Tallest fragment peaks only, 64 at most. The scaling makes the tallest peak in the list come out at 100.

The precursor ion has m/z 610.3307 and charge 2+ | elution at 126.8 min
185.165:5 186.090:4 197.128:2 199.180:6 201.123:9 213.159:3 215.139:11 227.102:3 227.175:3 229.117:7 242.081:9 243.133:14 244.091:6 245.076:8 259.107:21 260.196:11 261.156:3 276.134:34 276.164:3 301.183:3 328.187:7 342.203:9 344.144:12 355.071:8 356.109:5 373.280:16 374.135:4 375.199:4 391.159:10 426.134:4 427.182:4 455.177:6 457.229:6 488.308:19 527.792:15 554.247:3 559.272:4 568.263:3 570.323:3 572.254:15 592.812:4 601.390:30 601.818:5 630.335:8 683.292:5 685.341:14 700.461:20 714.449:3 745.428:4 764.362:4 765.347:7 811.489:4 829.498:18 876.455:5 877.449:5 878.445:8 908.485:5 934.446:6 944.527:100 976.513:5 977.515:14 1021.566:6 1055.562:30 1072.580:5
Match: FQDQ[Deamidated]VLDLLK [99%]
Mods: deamidation on Q4
Calculated mass: 1218.6496 Da
Precursor mass error: -2.3 ppm
Backbone bonds with an ion: 8 of 9
Source protein: Fanconi anemia group I protein (FANCI, Q9NVI1)
Location: 322-331
Taxon: Homo sapiens
Residues whose order the peaks leave open: L9-K10
Explained peaks: y8 at 944.53 | b2 at 276.13 | y9-NH3 at 1055.56 | y5 at 601.39 | b2-NH3 at 259.11 | y6 at 700.46 | y4 at 488.31 | y7 at 829.50 | y3 at 373.28 | y9-H2O^2 at 527.79 | int DQ[Deamidated]V at 344.14 | y2 at 260.20 | b3 at 391.16 | int Q[Deamidated]V-CO at 201.12 | int Q[Deamidated]VL at 342.20 | int DQ[Deamidated] at 245.08 | int VLD at 328.19 | int Q[Deamidated]V at 229.12 | int QD at 244.09 | int DQ[Deamidated]VL at 457.23 | int LL-CO at 199.18 | y9 at 1072.58 | int VL-CO at 185.17 | p-NH3^2 at 601.82 | y7-H2O at 811.49 | b3-NH3 at 374.14 | int LL at 227.18 | int VL at 213.16

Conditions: The sample was prepared from Homo sapiens. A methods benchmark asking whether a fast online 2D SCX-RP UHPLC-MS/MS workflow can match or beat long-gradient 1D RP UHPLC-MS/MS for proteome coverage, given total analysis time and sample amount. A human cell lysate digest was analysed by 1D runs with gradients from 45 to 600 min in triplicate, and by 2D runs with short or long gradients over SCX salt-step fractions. Proteolysis: trypsin. Dissociation method: HCD.